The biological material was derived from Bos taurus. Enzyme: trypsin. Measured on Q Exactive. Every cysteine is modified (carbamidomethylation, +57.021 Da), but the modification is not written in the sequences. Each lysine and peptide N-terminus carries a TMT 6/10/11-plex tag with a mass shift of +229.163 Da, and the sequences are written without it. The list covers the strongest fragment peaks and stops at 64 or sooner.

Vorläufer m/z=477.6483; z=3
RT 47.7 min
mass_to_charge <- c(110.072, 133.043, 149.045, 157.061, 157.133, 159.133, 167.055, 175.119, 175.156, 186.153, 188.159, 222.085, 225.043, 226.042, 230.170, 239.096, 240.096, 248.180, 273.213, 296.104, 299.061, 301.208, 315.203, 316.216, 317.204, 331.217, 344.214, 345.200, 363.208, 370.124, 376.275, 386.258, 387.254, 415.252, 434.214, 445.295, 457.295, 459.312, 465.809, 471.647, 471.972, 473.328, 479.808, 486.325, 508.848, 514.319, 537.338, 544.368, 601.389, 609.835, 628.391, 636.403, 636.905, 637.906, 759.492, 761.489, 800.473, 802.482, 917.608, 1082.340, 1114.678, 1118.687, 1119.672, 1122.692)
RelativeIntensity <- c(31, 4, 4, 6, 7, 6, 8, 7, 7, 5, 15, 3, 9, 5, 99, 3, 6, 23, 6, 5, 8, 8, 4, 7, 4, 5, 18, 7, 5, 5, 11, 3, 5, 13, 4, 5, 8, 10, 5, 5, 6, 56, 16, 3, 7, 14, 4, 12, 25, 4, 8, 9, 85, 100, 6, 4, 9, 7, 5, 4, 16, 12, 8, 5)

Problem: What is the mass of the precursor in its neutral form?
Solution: 1429.923 Da, where the mass equals 3 times (m/z − 1.00728).

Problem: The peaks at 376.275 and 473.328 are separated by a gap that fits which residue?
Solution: For a gap of 97.053, the match is proline (P), with residue mass 97.053.

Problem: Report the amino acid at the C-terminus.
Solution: K = lysine.

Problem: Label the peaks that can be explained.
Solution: {"376.275": "y1+", "473.328": "y2+", "459.312": "y4++", "508.848": "y5++", "544.368": "y6++", "344.214": "b1+", "415.252": "b2+", "514.319": "b3+", "479.808": "b5++", "316.216": "a1+", "387.254": "a2+", "486.325": "a3+", "471.647": "p-H2O+++", "471.972": "p-NH3+++", "230.170": "whole tag"}

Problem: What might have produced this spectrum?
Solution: NAVSKPK
Conf.: 99%
Close rivals: none found